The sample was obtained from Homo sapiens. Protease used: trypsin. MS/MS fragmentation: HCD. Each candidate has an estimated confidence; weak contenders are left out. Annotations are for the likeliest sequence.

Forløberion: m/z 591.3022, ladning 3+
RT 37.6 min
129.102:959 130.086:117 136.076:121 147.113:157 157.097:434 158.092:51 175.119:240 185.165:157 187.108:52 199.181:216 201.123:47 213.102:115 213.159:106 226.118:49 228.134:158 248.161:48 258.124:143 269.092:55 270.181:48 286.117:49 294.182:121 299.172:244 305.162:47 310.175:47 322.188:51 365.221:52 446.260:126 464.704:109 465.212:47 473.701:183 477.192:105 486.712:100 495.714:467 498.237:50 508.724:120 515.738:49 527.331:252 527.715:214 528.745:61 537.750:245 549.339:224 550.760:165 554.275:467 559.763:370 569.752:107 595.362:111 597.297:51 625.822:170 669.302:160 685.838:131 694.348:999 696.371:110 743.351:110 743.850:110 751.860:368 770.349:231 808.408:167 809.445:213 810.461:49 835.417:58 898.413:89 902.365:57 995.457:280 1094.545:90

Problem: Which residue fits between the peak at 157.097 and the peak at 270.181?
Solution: Here the gap is 113.084, a match for leucine or isoleucine (L/I) with its residue mass of 113.084.

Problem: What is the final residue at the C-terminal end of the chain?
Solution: Arginine, symbol R.

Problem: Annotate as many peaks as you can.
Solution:
y1: 175.119
y2: 322.188
y4: 554.275
y5: 669.302
y6: 770.349
y7: 898.413
y8: 995.457
y8²⁺: 498.237
y9: 1094.545
y10²⁺: 625.822
y11²⁺: 694.348
y12²⁺: 751.860
y13²⁺: 808.408
b1: 157.097
b2: 270.181
y1-NH3: 158.092
y2-NH3: 305.162
y11-NH3²⁺: 685.838
y12-NH3²⁺: 743.351
a1: 129.102
internal PQ: 226.118
y12-NH3²⁺ 13C: 743.850

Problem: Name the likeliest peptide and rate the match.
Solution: [+43.0058]-LLDHRVPQTDMTFR
ID confidence: 0.99
Close rivals: none close

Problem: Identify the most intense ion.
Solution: m/z 694.348 is y11²⁺: the last 11 residues (HRVPQTDMTFR), charge 2+.

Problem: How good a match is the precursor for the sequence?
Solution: m/z (calc) = 591.3018; error = +0.7 ppm.